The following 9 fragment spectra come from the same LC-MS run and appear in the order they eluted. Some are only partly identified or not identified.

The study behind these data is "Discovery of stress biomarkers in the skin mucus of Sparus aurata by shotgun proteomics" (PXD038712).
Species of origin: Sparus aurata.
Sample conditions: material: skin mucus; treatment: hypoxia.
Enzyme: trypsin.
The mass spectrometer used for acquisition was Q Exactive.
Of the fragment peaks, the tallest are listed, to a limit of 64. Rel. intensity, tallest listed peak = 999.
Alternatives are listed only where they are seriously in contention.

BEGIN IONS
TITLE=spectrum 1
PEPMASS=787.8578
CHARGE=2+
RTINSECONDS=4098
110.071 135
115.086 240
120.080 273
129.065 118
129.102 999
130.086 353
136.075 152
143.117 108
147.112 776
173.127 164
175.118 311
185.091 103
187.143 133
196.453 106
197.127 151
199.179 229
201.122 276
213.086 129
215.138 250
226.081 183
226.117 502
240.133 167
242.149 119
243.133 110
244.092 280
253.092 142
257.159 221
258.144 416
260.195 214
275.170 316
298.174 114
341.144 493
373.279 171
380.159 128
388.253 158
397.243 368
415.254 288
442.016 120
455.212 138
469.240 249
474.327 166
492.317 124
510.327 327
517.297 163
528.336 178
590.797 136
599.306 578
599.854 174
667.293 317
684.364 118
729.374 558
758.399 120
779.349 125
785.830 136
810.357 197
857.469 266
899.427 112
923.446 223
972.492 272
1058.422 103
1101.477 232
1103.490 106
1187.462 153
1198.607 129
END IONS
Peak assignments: {"147.112": "y1", "275.170": "y2", "388.253": "y3", "517.297": "y4", "729.374": "y6", "857.469": "y7", "972.492": "y8", "599.306": "y10++", "1058.422": "b9", "1187.462": "b10", "129.102": "y1-H2O", "130.086": "y1-NH3", "257.159": "y2-H2O", "258.144": "y2-NH3", "590.797": "y10-NH3++", "779.349": "precursor-NH3++", "341.144": "internal PQD", "455.212": "internal PDEI", "469.240": "internal PQDK", "120.080": "F immonium"}
Candidate: C(+39.99)FSPQDKPDEIQK, probability 0.70

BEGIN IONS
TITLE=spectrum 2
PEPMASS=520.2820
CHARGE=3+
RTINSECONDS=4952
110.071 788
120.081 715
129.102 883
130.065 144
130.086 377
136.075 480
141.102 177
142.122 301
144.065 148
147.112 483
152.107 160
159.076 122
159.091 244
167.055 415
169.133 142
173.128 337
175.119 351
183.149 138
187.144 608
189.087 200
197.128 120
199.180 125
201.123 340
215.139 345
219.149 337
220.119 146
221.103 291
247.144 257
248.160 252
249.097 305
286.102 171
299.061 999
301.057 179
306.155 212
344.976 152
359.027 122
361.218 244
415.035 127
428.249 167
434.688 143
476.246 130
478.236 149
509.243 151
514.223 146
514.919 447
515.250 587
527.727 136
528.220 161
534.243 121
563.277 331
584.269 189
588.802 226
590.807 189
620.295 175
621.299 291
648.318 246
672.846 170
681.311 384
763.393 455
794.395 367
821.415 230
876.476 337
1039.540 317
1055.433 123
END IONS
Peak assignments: {"175.119": "y1", "361.218": "y3", "476.246": "y4", "563.277": "y5", "763.393": "y7", "876.476": "y8", "1039.540": "y9", "588.802": "y10++", "672.846": "y12++", "215.139": "b2", "197.128": "b2-H2O", "590.807": "b11-H2O++", "187.144": "a2", "306.155": "internal PAH", "110.071": "H immonium", "136.075": "Y immonium"}
Candidate: LTPAHYLSLSDVSR, probability 0.99
Mods: none | Backbone bonds with an ion: 9 of 13 | Species: Sparus aurata

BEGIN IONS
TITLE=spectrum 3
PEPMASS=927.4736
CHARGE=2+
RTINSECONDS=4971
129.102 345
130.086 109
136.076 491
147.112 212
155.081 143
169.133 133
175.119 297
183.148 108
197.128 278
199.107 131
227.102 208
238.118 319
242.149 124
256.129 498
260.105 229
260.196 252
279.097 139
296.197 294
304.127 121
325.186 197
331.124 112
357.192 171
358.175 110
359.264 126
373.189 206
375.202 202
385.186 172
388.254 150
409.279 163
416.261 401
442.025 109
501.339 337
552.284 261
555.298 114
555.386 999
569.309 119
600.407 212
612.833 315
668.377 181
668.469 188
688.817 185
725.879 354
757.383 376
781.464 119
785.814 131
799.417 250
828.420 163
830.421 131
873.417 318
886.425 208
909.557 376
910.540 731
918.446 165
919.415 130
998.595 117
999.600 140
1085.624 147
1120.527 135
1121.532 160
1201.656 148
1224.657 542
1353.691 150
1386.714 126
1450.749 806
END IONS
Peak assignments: {"175.119": "y1", "416.261": "y3", "757.383": "y6", "886.425": "y7", "1224.657": "y10", "612.833": "y10++", "1353.691": "y11", "1450.749": "y12", "725.879": "y12++", "799.417": "y13++", "155.081": "b2", "256.129": "b3", "555.298": "y9-H2O++", "238.118": "b3-H2O", "385.186": "b4-H2O"}
Candidate: GPTFPEPLKEPEDLQR at M+1, probability 0.99
Mods: none | Backbone bonds with an ion: 9 of 15 | Species: Sparus aurata

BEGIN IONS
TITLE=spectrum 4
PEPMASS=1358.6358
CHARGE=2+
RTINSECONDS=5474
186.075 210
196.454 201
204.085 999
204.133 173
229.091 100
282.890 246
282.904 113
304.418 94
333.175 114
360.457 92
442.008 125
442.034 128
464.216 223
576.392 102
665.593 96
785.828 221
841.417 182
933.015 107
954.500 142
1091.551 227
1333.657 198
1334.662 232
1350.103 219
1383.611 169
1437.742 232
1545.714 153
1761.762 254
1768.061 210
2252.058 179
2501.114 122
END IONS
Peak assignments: {"204.133": "y2", "333.175": "y3", "464.216": "y4", "1761.762": "y17", "841.417": "b10", "954.500": "b11", "1091.551": "b12", "1333.657": "b15", "2252.058": "b24", "1334.662": "b15 iso1"}
Candidate: SGVQGGGANLIHAGNPSGSQTMMVMEGK at M+1, probability 0.90
Mods: none | Backbone bonds with an ion: 7 of 27 | Species: Sparus aurata

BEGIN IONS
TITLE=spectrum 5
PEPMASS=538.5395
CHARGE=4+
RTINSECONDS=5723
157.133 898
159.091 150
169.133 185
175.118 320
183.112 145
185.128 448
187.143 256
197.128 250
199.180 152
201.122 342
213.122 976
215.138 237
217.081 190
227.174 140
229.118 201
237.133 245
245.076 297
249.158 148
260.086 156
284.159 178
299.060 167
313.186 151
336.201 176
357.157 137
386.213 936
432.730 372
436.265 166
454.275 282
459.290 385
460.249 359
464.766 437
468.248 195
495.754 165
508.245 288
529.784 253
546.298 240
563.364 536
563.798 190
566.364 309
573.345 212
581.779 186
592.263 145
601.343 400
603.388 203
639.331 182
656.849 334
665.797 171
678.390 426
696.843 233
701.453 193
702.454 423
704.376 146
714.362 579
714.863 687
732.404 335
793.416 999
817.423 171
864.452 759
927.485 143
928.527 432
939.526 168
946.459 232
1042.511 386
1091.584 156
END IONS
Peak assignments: {"459.290": "y4", "732.404": "y6", "928.527": "y8", "464.766": "y8++", "1091.584": "y9", "546.298": "y9++", "454.275": "b4", "601.343": "b5", "817.423": "b7", "946.459": "b8", "237.133": "b2-NH3", "336.201": "b3-NH3", "436.265": "b4-H2O", "1042.511": "b9-NH3", "573.345": "a5", "313.186": "internal PSK", "357.157": "internal PVC(+57.02)"}
Candidate: RPVTFTDEIYPVC(+57.02)LPSKK at M+1, probability 0.90
Mods: carbamidomethylation on C13 | Backbone bonds with an ion: 8 of 17 | Species: Sparus aurata

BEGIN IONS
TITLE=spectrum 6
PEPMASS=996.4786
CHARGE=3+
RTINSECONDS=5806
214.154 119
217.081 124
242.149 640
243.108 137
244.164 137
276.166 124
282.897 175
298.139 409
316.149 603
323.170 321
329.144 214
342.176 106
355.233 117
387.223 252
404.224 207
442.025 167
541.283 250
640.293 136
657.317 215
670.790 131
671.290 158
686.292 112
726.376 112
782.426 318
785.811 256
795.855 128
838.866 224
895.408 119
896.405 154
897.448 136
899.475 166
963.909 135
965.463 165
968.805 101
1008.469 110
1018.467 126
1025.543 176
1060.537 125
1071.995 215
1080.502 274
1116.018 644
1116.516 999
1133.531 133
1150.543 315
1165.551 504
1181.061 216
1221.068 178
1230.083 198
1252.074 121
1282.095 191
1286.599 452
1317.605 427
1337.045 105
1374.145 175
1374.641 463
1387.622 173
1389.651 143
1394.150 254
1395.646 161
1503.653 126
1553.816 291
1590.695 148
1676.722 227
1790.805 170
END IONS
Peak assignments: {"276.166": "y2", "404.224": "y3", "541.283": "y4", "782.426": "y6", "897.448": "y7", "1025.543": "y8", "1387.622": "y11", "1676.722": "y14", "838.866": "y14++", "895.408": "y15++", "1080.502": "y18++", "1116.018": "y19++", "1165.551": "y20++", "1286.599": "y22++", "316.149": "b3", "657.317": "b6", "1071.995": "y18-NH3++", "1221.068": "y21-NH3++", "298.139": "b3-H2O", "640.293": "b6-NH3", "329.144": "internal DVN", "342.176": "internal VNQ", "355.233": "internal QLL", "1116.516": "y19++ iso1"}
Candidate: VTDVNQVAEQLLSSDSC(+57.02)DKDQIHQTR at M+1, probability 0.99
Mods: carbamidomethylation on C17 | Backbone bonds with an ion: 14 of 25 | Species: Sparus aurata

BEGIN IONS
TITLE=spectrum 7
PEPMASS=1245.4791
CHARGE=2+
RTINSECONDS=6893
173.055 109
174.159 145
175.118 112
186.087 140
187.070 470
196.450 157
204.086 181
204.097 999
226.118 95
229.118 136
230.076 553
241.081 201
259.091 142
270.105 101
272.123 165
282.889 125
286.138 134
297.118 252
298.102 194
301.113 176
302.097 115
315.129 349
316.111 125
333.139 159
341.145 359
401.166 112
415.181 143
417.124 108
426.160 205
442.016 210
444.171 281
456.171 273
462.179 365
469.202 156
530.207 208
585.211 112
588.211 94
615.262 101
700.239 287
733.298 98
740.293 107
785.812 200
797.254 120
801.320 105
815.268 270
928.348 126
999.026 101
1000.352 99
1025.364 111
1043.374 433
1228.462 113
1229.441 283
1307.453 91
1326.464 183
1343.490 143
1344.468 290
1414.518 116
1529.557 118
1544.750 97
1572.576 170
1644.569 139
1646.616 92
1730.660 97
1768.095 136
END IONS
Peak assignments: {"204.097": "y2", "333.139": "y3", "462.179": "y4", "733.298": "y7", "173.055": "b2", "230.076": "b3", "301.113": "b4", "469.202": "b6", "1000.352": "b11", "1228.462": "b13", "1343.490": "b14", "1414.518": "b15", "1529.557": "b16", "1644.569": "b17", "186.087": "y2-H2O", "187.070": "y2-NH3", "315.129": "y3-H2O", "316.111": "y3-NH3", "444.171": "y4-H2O", "226.118": "internal GAP", "272.123": "internal DGV", "286.138": "internal LDG", "302.097": "internal DAD", "341.145": "internal PAGD", "401.166": "internal DLDG", "415.181": "internal DLDA", "417.124": "internal GDDE", "456.171": "internal PAGDD", "585.211": "internal PAGDDE"}
Candidate: DGGAPAGDDEDDLDADDLDGVEEGQ, probability 0.99
Mods: none | Backbone bonds with an ion: 14 of 24 | Species: Sparus aurata

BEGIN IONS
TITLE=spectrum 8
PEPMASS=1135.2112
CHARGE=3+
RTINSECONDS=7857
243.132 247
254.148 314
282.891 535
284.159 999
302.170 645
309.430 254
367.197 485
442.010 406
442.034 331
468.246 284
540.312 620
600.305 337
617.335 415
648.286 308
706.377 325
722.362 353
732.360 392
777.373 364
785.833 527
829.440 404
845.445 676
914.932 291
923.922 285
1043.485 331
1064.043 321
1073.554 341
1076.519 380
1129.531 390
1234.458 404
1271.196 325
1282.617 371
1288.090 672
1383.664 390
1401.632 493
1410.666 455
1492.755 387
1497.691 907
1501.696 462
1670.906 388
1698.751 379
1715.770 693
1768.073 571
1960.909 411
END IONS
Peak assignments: {"617.335": "y6", "732.360": "y7", "845.445": "y8", "1410.666": "y12", "1497.691": "y13", "1715.770": "y15", "914.932": "y16++", "1501.696": "y26++", "302.170": "b3", "829.440": "b8", "1073.554": "b10", "722.362": "b13++", "600.305": "y6-NH3", "1698.751": "y15-NH3", "284.159": "b3-H2O"}
Candidate: TTVVADKNPFQQNMLSMSEC(+57.02)YILDNGGNKK at M+1, probability 0.90
Mods: carbamidomethylation on C20 | Backbone bonds with an ion: 12 of 29 | Species: Sparus aurata

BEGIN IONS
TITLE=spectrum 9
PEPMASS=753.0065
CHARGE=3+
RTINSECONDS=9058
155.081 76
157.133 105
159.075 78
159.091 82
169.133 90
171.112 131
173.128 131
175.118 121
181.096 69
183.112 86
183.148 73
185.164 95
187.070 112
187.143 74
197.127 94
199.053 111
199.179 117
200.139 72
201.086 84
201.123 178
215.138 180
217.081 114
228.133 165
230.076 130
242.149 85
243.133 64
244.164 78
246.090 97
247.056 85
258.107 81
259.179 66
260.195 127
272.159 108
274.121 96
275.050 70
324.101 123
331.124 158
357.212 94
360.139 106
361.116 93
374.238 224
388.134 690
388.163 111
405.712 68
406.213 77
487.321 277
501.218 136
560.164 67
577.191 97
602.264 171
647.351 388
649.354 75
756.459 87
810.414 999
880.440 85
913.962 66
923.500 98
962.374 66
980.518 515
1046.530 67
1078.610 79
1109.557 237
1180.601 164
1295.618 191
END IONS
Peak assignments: {"260.195": "y2", "374.238": "y3", "487.321": "y4", "244.164": "y4++", "647.351": "y5", "810.414": "y6", "405.712": "y6++", "923.500": "y7", "980.518": "y8", "1109.557": "y9", "1180.601": "y10", "1295.618": "y11", "275.050": "b2", "388.134": "b3", "501.218": "b4", "602.264": "b5", "962.374": "b8", "357.212": "y3-NH3", "247.056": "a2", "360.139": "a3", "159.075": "internal DA-CO", "171.112": "internal GI", "187.070": "internal DA", "187.143": "internal LT-CO", "197.127": "internal LT-H2O", "200.139": "internal LN-CO", "201.086": "internal AE", "215.138": "internal LT", "217.081": "internal TD", "228.133": "internal LN", "230.076": "internal DN", "246.090": "internal NM", "258.107": "internal AEG", "274.121": "internal C(+57.02)L", "324.101": "internal YC(+57.02)", "331.124": "internal TDN", "361.116": "internal DNM", "388.163": "internal C(+57.02)LN"}
Candidate: C(+39.99)MLLTDNMDAEGIYC(+57.02)LNLK, probability 0.75